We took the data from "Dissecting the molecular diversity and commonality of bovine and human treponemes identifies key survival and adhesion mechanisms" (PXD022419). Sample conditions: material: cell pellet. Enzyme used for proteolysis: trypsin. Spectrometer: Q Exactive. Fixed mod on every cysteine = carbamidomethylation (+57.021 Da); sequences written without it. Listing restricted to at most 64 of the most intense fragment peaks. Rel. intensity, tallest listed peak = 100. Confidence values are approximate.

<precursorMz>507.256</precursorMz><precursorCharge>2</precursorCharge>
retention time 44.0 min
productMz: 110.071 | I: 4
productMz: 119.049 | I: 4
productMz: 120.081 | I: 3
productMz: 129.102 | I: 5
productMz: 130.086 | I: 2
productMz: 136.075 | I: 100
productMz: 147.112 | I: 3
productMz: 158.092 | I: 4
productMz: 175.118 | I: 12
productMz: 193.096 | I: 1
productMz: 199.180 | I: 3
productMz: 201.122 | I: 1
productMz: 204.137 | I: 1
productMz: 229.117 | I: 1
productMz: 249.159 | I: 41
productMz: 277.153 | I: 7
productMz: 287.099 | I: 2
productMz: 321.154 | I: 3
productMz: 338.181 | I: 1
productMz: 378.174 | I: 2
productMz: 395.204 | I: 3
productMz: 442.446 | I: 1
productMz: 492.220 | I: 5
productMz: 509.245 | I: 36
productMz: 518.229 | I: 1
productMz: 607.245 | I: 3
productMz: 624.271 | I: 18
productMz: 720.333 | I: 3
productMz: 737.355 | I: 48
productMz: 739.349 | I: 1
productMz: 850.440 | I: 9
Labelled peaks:
175.118,y1 +R
338.181,y2 +Y
395.204,y3 +G
509.245,y4 +N
624.271,y5 +D
737.355,y6 +L
850.440,y7 +L
277.153,b2 +YL
158.092,y1-NH3
321.154,y2-NH3
378.174,y3-NH3
492.220,y4-NH3
607.245,y5-NH3
720.333,y6-NH3
249.159,a2
201.122,internal LD-CO
229.117,internal LD
287.099,internal DNG
136.075,immonium Y
ID: YLLDNGYR - very high
Elemental formula: C46H68N12O14
Theoretical neutral mass: 1012.4978 Da
Matched intensity: 91%
Cleavages seen: 7 of 7
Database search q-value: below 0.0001
Protein match: Lipoprotein (HMPREF9195_00177, A0AA87TG25)
Location: 193-200
Observed mass: 1012.497 Da
Order taken from the database: none